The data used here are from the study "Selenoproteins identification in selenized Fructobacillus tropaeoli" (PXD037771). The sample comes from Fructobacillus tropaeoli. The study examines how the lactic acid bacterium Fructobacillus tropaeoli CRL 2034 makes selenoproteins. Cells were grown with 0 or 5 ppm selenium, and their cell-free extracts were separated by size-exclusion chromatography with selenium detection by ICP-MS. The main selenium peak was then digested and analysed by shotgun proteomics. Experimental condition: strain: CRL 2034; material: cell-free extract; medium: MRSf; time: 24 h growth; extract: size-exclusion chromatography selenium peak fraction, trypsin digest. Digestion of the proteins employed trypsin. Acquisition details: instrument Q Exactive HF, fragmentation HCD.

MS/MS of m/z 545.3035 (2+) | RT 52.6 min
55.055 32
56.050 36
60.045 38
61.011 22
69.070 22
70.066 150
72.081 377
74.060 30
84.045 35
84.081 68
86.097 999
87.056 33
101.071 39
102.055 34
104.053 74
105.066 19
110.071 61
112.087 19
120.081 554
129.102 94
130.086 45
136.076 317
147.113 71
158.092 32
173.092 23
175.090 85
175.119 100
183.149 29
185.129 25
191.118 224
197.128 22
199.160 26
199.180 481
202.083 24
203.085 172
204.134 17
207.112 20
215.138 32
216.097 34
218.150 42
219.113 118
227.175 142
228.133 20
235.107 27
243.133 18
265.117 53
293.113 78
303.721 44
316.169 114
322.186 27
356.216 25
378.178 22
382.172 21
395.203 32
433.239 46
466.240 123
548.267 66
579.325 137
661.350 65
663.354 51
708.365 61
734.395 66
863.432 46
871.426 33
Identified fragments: y1 = 175.119 | y2 = 322.186 | y6 = 663.354 | y7 = 734.395 | y8 = 863.432 | b2 = 227.175 | b3 = 356.216 | y1-NH3 = 158.092 | a2 = 199.180 | IE-CO internal = 215.138 | IE internal = 243.133 | imm V = 72.081 | imm E-H2O = 84.045 | imm L/I = 86.097 | imm N = 87.056 | imm E = 102.055 | imm R-NH3 = 112.087 | imm F = 120.081
What it could be: {"LIEAGANVFR": "90%"}
Elemental formula: C49H80N14O14
Precursor error: -4.9 ppm
Backbone bonds with an ion: 5 of 9
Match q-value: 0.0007
Species: Fructobacillus tropaeoli
Measured neutral mass: 1088.592 Da
Order not shown by the fragments: G5-V8
Further peaks fit a co-eluting peptide: FAYEIAGYR [z=2] - b2 = 219.113 | b3 = 382.172 | y3 = 395.203 | y4 = 466.240 | y5 = 579.325 | y6 = 708.365 | y7 = 871.426